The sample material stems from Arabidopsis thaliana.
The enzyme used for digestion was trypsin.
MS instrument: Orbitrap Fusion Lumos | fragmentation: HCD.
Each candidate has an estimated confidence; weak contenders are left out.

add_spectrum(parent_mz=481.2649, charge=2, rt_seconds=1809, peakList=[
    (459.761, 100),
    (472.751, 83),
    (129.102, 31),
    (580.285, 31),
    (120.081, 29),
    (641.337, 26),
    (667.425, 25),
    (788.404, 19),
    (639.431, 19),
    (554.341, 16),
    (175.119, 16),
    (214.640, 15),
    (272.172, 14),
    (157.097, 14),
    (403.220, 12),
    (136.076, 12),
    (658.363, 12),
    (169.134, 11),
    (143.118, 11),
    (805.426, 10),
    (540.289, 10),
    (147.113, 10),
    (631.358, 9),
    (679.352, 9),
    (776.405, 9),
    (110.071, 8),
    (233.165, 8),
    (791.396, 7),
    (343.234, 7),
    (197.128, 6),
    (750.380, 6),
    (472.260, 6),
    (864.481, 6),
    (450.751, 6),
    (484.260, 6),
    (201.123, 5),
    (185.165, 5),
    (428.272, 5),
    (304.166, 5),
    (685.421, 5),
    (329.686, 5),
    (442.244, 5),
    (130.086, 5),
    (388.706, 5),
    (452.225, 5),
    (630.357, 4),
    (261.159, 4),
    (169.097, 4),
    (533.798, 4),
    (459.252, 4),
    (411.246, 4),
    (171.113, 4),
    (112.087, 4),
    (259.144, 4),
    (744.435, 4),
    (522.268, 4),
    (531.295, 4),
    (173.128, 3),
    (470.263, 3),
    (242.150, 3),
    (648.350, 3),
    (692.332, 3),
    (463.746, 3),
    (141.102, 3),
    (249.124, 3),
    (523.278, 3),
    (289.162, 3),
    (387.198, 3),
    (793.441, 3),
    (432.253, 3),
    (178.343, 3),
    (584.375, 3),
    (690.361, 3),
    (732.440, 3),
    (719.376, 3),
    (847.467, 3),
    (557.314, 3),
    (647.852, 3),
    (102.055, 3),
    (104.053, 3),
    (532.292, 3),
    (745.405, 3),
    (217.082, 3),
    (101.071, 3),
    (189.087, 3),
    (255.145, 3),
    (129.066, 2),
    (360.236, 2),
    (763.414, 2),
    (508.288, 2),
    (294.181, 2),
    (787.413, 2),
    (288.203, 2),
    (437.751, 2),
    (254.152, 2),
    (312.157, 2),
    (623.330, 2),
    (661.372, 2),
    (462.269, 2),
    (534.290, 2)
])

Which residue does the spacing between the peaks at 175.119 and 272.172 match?
Gap of 97.053 observed, consistent with residue mass 97.053 for proline (P).

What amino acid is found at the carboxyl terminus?
R (arginine).

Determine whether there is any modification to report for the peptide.
Yes, specifically carbamylation on the N-terminus.

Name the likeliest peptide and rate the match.
[Carbamyl]-LFTERPR
Confidence in the match: probable, 85%

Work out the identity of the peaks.
102.055 -> immonium E, 112.087 -> immonium R-NH3, 120.081 -> immonium F, 129.102 -> a1, 157.097 -> b1, 175.119 -> y1, 255.145 -> y2-NH3, 272.172 -> y2, 304.166 -> b2, 329.686 -> y5²⁺, 387.198 -> b3-H2O, 403.220 -> y6²⁺, 411.246 -> y3-NH3, 428.272 -> y3, 472.260 -> precursor-H2O²⁺, 472.751 -> precursor-NH3²⁺, 540.289 -> y4-NH3, 557.314 -> y4, 641.337 -> y5-NH3, 658.363 -> y5, 690.361 -> b5, 787.413 -> b6, 788.404 -> y6-NH3, 805.426 -> y6

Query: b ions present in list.
b1, b2, b5 and b6.